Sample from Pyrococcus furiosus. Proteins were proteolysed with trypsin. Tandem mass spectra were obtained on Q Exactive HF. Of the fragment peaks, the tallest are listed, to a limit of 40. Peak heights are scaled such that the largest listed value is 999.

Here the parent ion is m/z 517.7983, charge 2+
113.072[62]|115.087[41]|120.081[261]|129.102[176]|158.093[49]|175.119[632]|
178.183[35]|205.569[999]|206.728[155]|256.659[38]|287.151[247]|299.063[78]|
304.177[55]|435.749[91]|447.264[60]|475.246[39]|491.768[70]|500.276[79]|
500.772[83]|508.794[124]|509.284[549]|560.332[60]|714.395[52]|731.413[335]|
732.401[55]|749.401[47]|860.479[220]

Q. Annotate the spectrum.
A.
175.119,y1
509.284,p-NH3++
731.413,y7
120.081,imm. F
287.151,b2-NH3
860.479,b8
508.794,p-H2O++
435.749,y8-NH3++
447.264,y4
304.177,b2
714.395,y7-NH3
158.093,y1-NH3
475.246,b4

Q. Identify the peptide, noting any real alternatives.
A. FRGNLSGKR, 95%

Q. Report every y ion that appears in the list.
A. y1, y4 and y7.